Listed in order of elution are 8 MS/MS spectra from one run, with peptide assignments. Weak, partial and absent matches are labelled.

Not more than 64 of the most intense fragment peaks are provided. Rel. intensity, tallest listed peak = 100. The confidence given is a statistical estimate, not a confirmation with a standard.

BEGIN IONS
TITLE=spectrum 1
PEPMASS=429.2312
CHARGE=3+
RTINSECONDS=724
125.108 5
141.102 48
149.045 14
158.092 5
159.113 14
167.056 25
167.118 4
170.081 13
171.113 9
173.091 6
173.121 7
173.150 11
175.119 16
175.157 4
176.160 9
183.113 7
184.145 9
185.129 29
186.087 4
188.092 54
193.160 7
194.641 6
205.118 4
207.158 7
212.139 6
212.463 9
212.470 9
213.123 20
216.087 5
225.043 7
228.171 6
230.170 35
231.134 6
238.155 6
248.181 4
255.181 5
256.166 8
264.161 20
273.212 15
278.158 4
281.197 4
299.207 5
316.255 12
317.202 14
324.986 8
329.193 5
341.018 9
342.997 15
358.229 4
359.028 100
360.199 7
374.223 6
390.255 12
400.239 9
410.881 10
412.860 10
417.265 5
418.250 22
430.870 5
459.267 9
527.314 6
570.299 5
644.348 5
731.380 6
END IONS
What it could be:
- [+229.1629]-STHSGQVQGR (prob. 0.99)
Marked peaks: 230.170 (intact tag) | 418.250 (b2) | 175.119 (y1) | 317.202 (b1) | 390.255 (a2) | 459.267 (y4) | 400.239 (b2-H2O) | 360.199 (y3) | 731.380 (y7) | 527.314 (a3) | 570.299 (y5-NH3) | 158.092 (y1-NH3) | 644.348 (y6) | 278.158 (b3++)

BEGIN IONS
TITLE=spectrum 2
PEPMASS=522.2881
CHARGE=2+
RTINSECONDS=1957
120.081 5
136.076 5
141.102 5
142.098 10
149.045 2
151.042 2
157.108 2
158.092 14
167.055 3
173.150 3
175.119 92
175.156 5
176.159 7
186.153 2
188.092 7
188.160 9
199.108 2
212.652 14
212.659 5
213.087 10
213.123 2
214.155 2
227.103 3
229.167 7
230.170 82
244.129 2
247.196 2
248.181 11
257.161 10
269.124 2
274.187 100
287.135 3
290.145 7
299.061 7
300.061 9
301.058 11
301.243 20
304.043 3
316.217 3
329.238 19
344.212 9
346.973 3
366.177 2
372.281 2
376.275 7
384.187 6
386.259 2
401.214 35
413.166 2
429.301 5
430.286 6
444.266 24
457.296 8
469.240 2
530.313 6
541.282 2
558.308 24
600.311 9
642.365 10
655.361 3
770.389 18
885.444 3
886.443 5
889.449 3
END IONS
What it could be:
- [+229.1629]-VDNPDVR (prob. 0.95)
Marked peaks: 274.187 (y2) | 175.119 (y1) | 230.170 (intact tag) | 558.308 (b3) | 444.266 (b2) | 301.243 (a1) | 329.238 (b1) | 770.389 (b5) | 158.092 (y1-NH3) | 213.087 (internal-PD) | 257.161 (y2-NH3) | 600.311 (y5) | 530.313 (a3) | 655.361 (b4) | 157.108 (y1-H2O) | 469.240 (y4-NH3) | 541.282 (b3-NH3)

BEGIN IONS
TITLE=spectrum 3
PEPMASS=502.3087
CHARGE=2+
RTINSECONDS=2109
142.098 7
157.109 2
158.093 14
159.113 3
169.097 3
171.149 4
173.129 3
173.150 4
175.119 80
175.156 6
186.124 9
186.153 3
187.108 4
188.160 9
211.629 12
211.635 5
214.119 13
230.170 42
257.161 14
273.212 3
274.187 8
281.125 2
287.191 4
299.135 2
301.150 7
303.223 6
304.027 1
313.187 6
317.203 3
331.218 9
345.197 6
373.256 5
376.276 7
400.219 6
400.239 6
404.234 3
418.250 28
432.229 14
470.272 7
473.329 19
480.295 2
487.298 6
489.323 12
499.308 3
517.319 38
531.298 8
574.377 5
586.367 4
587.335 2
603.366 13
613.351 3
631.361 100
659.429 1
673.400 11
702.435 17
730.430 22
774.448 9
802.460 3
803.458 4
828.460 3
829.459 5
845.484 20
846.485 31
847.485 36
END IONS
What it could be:
- [+229.1629]-TSVNVVR (prob. 0.99)
Marked peaks: 631.361 (b4) | 175.119 (y1) | 230.170 (intact tag) | 517.319 (b3) | 418.250 (b2) | 730.430 (b5) | 702.435 (a5) | 158.093 (y1-NH3) | 257.161 (y2-NH3) | 603.366 (a4) | 214.119 (internal-VN) | 489.323 (a3) | 673.400 (y6) | 186.124 (internal-VN-CO) | 331.218 (b1) | 274.187 (y2) | 301.150 (internal-SVN) | 470.272 (y4-NH3) | 400.239 (b2-H2O) | 487.298 (y4) | 400.219 (internal-SVNV) | 303.223 (a1) | 313.187 (internal-VNV) | 373.256 (y3) | 187.108 (internal-SV) | 586.367 (y5) | 159.113 (internal-SV-CO) | 169.097 (internal-SV-H2O) | 499.308 (b3-H2O) | 613.351 (b4-H2O) | 157.109 (y1-H2O)

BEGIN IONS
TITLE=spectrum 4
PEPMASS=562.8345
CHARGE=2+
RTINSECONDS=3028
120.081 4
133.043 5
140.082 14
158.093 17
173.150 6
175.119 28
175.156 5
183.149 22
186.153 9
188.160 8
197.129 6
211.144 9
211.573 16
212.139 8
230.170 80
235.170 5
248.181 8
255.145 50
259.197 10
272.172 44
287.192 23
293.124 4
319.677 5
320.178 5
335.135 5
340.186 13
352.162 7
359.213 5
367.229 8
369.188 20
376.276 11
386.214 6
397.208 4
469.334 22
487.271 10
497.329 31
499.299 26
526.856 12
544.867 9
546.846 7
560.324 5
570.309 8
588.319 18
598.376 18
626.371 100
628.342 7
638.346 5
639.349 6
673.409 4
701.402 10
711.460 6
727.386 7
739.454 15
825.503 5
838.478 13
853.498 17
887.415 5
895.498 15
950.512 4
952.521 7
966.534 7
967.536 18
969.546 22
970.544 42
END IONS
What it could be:
- [+229.1629]-GPIEINPR (prob. 0.99)
Marked peaks: 626.371 (b4) | 230.170 (intact tag) | 255.145 (y2-NH3) | 272.172 (y2) | 497.329 (b3) | 175.119 (y1) | 499.299 (y4) | 287.192 (b1) | 183.149 (internal-PI-CO) | 469.334 (a3) | 369.188 (y3-NH3) | 598.376 (a4) | 158.093 (y1-NH3) | 853.498 (b6) | 739.454 (b5) | 340.186 (internal-PIE) | 838.478 (y7) | 259.197 (a1) | 211.144 (internal-PI) | 628.342 (y5) | 386.214 (y3) | 711.460 (a5) | 825.503 (a6)

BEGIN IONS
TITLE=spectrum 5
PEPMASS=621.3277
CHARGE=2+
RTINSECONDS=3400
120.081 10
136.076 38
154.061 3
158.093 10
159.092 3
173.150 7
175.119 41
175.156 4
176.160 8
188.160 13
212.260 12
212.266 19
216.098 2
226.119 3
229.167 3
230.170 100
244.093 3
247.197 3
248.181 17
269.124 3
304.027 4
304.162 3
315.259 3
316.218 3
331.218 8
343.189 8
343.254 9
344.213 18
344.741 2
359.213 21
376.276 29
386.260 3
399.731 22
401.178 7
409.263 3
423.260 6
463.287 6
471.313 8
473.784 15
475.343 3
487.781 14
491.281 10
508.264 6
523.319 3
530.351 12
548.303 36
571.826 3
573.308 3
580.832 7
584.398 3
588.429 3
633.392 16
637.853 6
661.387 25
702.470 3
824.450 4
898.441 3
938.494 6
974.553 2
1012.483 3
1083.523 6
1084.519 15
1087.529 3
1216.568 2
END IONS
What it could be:
- [+229.1629]-NFGLYNER (prob. 0.99)
Marked peaks: 230.170 (intact tag) | 175.119 (y1) | 136.076 (immonium Y) | 548.303 (b3) | 661.387 (b4) | 344.213 (b1) | 633.392 (a4) | 120.081 (immonium F) | 491.281 (b2) | 158.093 (y1-NH3) | 401.178 (y3-NH3) | 463.287 (a2) | 938.494 (b6) | 824.450 (b5) | 304.162 (y2) | 316.218 (a1) | 898.441 (y7)

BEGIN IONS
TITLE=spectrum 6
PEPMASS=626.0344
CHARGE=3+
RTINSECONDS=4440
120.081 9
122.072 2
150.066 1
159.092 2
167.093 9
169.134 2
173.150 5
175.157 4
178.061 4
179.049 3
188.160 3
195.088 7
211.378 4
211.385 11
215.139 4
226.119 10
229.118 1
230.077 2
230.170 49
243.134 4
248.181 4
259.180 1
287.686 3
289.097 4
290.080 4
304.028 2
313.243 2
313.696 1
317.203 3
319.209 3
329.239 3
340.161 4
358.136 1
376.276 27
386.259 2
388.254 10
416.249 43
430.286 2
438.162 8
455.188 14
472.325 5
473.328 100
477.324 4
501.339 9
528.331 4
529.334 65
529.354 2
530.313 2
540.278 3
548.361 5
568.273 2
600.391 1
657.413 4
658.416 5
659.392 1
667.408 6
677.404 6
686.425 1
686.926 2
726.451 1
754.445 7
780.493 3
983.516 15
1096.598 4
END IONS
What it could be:
- [+229.1629]-WLPQNDLLGHPK[+229.1629] (prob. 0.50)
- [+229.1629]-WIPQNDLLGHPK[+229.1629] (prob. 0.50)
The I/L forms fit the peaks equally well.
Marked peaks for the leading candidate: 473.328 (y2) | 529.334 (b2) | 230.170 (intact tag) | 416.249 (b1) | 376.276 (y1) | 983.516 (b6) | 455.188 (internal-PQND) | 388.254 (a1) | 226.119 (internal-PQ) | 501.339 (a2) | 167.093 (internal-GH-CO) | 754.445 (b4) | 195.088 (internal-GH) | 667.408 (y4) | 340.161 (internal-PQN) | 1096.598 (b7) | 780.493 (y5) | 159.092 (immonium W) | 568.273 (internal-PQNDL) | 230.077 (internal-ND) | 229.118 (internal-DL) | 726.451 (a4) | 358.136 (internal-QND)

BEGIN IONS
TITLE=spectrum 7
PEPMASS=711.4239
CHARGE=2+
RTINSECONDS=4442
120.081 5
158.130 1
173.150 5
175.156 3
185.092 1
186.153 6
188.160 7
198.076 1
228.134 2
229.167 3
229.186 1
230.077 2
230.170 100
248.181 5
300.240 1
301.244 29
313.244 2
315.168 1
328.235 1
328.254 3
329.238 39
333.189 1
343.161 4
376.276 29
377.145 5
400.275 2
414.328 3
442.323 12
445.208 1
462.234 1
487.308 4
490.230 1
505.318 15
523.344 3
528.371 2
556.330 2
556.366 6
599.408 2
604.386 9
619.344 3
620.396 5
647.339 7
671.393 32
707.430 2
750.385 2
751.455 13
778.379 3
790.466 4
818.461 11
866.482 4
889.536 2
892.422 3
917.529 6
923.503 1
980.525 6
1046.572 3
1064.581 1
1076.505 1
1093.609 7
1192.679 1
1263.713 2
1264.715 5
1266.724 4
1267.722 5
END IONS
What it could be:
- [+229.1629]-VINDFVEK[+229.1629] (prob. 0.99)
Marked peaks: 230.170 (intact tag) | 329.238 (b1) | 671.393 (b4) | 376.276 (y1) | 301.244 (a1) | 505.318 (y2) | 751.455 (y4) | 442.323 (b2) | 818.461 (b5) | 604.386 (y3) | 1093.609 (y7) | 980.525 (y6) | 917.529 (b6) | 556.366 (b3) | 120.081 (immonium F) | 377.145 (internal-NDF) | 487.308 (y2-H2O) | 343.161 (internal-IND) | 866.482 (y5) | 790.466 (a5) | 1046.572 (b7) | 414.328 (a2) | 228.134 (internal-IN) | 230.077 (internal-ND) | 889.536 (a6) | 528.371 (a3) | 490.230 (internal-INDF)

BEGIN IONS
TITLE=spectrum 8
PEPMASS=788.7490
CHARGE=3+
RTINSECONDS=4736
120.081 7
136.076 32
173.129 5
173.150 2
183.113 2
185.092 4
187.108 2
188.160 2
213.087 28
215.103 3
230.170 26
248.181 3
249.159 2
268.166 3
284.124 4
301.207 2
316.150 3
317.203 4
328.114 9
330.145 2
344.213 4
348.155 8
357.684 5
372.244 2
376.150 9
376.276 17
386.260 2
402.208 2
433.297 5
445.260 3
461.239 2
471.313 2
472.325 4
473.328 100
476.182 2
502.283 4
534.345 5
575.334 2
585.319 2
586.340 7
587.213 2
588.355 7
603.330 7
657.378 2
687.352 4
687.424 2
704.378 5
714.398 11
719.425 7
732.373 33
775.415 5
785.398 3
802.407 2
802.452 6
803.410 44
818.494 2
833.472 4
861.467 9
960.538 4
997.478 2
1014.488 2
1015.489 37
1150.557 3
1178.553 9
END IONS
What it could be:
- [+229.1629]-NTGTEAPDYLATVDVDPK[+229.1629] (prob. 0.99)
Marked peaks: 473.328 (y2) | 803.410 (b6) | 1015.489 (b8) | 732.373 (b5) | 136.076 (immonium Y) | 213.087 (internal-PD) | 230.170 (intact tag) | 376.276 (y1) | 376.150 (internal-PDY) | 1178.553 (b9) | 588.355 (y3) | 603.330 (b4) | 802.452 (y5) | 704.378 (a5) | 775.415 (a6) | 344.213 (b1) | 185.092 (internal-PD-CO) | 502.283 (b3) | 284.124 (internal-APD) | 445.260 (b2) | 785.398 (b6-H2O) | 215.103 (internal-VD) | 316.150 (internal-TVD) | 1150.557 (a9) | 575.334 (a4) | 187.108 (internal-VD-CO) | 687.424 (y4) | 585.319 (b4-H2O) | 997.478 (b8-H2O)

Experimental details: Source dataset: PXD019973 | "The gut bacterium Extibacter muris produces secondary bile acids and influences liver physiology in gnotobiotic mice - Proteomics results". The sample was obtained from Mus musculus. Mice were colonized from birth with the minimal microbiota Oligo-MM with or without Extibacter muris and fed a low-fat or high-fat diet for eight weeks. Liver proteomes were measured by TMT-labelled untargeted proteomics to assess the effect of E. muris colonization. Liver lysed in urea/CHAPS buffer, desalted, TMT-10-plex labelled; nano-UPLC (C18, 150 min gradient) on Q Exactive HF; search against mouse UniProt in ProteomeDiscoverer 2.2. The sample: material: liver. The peptides result from digestion with trypsin. Measured on Q Exactive HF.